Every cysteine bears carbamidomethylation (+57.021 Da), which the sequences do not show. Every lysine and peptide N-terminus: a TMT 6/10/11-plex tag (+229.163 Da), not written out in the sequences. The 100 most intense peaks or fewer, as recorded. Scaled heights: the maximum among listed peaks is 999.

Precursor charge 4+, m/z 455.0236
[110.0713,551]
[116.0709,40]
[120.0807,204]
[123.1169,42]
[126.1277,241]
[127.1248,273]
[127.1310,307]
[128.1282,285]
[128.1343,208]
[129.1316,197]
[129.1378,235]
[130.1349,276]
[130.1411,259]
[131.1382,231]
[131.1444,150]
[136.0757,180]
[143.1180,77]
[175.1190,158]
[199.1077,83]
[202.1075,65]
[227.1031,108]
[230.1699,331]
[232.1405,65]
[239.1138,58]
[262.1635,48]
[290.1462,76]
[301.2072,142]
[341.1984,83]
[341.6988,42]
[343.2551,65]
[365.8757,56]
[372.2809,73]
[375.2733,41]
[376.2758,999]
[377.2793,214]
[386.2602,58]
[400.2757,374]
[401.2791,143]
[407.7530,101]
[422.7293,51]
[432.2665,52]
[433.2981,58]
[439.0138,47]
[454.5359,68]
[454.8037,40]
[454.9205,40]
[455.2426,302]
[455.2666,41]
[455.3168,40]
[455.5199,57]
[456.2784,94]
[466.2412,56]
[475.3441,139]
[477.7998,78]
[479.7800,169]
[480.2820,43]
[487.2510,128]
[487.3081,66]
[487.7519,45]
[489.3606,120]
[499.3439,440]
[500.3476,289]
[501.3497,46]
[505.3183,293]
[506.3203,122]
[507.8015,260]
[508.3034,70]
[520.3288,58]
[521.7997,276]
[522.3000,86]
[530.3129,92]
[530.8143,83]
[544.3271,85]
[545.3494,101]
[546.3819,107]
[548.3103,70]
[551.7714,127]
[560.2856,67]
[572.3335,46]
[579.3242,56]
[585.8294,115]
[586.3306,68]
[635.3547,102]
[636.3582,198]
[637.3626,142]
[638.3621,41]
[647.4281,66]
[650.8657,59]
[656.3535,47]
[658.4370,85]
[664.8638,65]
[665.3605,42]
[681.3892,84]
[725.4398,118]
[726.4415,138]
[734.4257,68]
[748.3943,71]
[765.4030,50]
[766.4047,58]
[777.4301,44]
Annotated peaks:
- 376.2758: y1 +K
- 489.3606: y2 +I
- 546.3819: y3 +G
- 647.4281: y4 +T
- 343.2551: b1 +I
- 407.7530: b5(2+)
- 521.7997: b7(2+) +PM
- 585.8294: b8(2+) +Q
- 636.3582: b9(2+) +T
- 664.8638: b10(2+) +G
- 656.3535: b10-17(2+)
- 230.1699: whole tag
- 126.1277: reporter ion
- 127.1248: reporter ion
- 127.1310: reporter ion
- 128.1282: reporter ion
- 128.1343: reporter ion
- 129.1316: reporter ion
- 129.1378: reporter ion
- 130.1349: reporter ion
- 130.1411: reporter ion
- 131.1382: reporter ion
- 131.1444: reporter ion
- 377.2793: y1 isotope
- 522.3000: b7(2+) isotope
- 586.3306: b8(2+) isotope
- 665.3605: b10(2+) isotope
Possible sequences: {"ISVREPMQTGIK": 0.99}
Calculated mass: 1816.0646 Da
Error: +0.4 ppm
Matched intensity: 42%
Cleavages seen: 7 of 11
Order not fixed by the main ion series: S2-E5, P6-M7

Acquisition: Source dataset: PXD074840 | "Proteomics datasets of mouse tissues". Source organism: Mus musculus. The sample was digested using trypsin. The instrument in this experiment was Orbitrap Exploris 240; ions were fragmented by HCD.